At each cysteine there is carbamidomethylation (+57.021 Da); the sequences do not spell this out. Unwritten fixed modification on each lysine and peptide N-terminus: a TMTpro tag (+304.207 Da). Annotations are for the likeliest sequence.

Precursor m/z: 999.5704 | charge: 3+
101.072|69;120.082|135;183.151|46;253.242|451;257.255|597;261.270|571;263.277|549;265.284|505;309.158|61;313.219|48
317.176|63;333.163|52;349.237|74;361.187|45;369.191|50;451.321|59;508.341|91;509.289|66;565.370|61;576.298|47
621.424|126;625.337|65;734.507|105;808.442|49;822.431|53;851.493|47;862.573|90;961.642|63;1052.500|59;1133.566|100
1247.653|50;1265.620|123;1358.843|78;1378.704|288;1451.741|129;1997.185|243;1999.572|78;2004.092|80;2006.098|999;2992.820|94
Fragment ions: Imm-Q 101.072, Imm-F 120.082, y1 451.321, y2 508.341, y3 621.424, y4 734.507, b4 822.431, y6 862.573, y7 961.642, b7-H2O 1133.566, b8 1265.620, y11 1358.843, b9 1378.704
Sequence: YPEQETVNLFIPTQAVGAIIGK
Match confidence: 90%
Theoretical neutral mass: 2995.6880 Da
Backbone bonds with an ion: 10 of 21
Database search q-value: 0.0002
Residues the ladder does not order: Y1-Q4, E5-N8, F10-I11, P12-A15, G17-A18

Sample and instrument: The material is from Cricetulus griseus. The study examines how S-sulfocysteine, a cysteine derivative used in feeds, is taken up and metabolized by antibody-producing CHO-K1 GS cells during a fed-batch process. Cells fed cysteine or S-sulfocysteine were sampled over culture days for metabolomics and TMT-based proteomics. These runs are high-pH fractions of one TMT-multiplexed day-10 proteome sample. Sample details: run type: fraction series; strain: CHO-K1 GS; material: cells; extract: tryptic peptides, high pH reversed-phase fraction; fraction: fraction 4. The proteins had been digested by trypsin. The instrument was timsTOF Pro.